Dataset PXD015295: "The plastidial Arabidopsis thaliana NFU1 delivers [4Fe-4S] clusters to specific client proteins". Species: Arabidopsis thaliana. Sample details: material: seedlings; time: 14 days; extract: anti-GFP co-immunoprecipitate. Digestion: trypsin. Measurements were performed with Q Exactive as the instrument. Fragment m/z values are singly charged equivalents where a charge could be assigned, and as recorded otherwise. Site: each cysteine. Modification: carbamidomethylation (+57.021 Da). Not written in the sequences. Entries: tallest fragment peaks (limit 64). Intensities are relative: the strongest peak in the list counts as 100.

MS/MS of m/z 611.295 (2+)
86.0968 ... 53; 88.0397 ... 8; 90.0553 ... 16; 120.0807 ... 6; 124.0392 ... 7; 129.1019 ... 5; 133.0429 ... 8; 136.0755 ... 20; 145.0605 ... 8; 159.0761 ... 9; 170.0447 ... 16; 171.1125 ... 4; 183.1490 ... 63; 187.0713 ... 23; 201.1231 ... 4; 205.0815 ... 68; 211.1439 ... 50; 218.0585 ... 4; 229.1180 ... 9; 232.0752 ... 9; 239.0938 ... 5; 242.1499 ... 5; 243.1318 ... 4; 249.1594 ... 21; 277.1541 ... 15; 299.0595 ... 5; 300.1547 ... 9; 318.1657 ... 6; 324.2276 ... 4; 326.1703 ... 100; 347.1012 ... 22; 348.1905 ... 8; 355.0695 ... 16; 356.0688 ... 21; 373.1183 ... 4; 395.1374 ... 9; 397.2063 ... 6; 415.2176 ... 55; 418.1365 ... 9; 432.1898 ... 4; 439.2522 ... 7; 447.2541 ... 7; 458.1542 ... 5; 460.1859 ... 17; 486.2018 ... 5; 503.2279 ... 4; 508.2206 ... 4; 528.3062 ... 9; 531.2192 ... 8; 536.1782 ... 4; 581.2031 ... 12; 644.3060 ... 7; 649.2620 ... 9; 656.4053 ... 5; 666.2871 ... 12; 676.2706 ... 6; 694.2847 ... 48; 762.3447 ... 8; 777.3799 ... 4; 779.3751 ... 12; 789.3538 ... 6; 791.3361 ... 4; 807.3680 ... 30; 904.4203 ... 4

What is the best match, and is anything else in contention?
IYACGELPLDA
Match probability: 99%

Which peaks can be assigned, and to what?
326.1703,int PLD
205.0815,y2
183.1490,int LP-CO
415.2176,y4
86.0968,immonium L/I
211.1439,int LP
694.2847,b6
807.3680,b7
187.0713,y2-H2O
347.1012,int CGE
249.1594,a2
136.0755,immonium Y
460.1859,int CGEL
90.0553,y1
277.1541,b2
666.2871,a6
779.3751,a7
300.1547,y3-H2O
232.0752,int AC
418.1365,int ACGE
229.1180,int LD
395.1374,int YAC
528.3062,y5
348.1905,b3
88.0397,immonium D
133.0429,immonium C(cam)
439.2522,int LPLD
318.1657,y3
789.3538,b7-H2O
676.2706,b6-H2O
397.2063,y4-H2O
324.2276,int LPL
201.1231,int LD-CO
243.1318,int EL
218.0585,int CG
508.2206,b4
904.4203,b8

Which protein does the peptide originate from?
Peptidyl-prolyl cis-trans isomerase CYP20-3, chloroplastic (CYP20-3, P34791), residues 250 to 260; it is shared, with other genes numbering 2.